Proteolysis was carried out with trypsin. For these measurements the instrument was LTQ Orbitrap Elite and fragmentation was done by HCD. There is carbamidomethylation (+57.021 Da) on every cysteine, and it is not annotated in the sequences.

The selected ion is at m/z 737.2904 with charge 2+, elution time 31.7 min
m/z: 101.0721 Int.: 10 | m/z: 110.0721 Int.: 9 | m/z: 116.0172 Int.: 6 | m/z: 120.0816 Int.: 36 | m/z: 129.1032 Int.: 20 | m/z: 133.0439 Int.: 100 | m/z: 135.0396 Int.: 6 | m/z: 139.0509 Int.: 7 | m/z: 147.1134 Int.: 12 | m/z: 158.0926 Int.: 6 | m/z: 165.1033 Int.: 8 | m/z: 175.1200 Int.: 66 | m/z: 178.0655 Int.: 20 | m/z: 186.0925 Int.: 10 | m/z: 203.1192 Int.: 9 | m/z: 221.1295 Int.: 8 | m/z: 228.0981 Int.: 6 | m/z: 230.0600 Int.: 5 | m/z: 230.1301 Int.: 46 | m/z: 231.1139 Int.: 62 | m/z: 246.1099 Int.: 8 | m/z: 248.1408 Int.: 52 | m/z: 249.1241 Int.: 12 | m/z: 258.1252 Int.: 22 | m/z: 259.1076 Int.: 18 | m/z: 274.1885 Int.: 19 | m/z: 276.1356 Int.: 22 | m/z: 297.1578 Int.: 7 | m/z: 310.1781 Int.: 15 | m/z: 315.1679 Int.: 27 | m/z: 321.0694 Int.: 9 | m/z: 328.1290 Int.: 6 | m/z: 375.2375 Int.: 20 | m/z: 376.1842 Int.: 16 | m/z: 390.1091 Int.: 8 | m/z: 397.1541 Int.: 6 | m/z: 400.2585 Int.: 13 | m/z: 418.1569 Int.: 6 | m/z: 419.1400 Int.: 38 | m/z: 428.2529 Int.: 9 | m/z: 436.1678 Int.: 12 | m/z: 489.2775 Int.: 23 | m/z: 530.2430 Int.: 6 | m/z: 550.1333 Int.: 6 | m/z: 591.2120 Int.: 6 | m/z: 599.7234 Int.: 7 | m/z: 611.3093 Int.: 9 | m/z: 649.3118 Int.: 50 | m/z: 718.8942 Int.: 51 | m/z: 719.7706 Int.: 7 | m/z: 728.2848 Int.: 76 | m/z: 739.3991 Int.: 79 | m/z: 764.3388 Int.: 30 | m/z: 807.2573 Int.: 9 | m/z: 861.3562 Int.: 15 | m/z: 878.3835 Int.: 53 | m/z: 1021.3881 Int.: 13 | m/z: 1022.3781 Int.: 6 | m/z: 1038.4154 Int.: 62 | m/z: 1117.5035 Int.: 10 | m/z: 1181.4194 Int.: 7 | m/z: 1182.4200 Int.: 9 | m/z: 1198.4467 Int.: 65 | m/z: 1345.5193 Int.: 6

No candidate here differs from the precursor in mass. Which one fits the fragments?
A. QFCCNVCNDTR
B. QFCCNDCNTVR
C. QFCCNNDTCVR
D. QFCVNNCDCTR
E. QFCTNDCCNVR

It's B: QFCCNDCNTVR. How many b and y ions match? 9 for A, 13 for B, 10 for C, 7 for D and 8 for E.

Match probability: 0.99
Interpreted peaks: 101.07 is a1, 120.08 is F immonium, 133.04 is C(cam) immonium, 158.09 is y1-NH3, 175.12 is y1, 248.14 is a2, 258.13 is b2-H2O, 259.11 is b2-NH3, 274.19 is y2, 276.14 is b2, 297.16 is internal NTV-H2O, 315.17 is internal NTV, 321.07 is internal CC, 375.24 is y3, 390.11 is internal CND, 418.16 is b3-H2O, 419.14 is b3-NH3, 436.17 is b3, 489.28 is y4, 591.21 is y9-NH3++, 599.72 is y9++, 649.31 is y5, 728.28 is prec-H2O++, 764.34 is y6, 807.26 is b6-H2O, 861.36 is y7-NH3, 878.38 is y7, 1021.39 is y8-NH3, 1038.42 is y8, 1181.42 is y9-NH3, 1182.42 is y9-NH3 isotope, 1198.45 is y9, 1345.52 is y10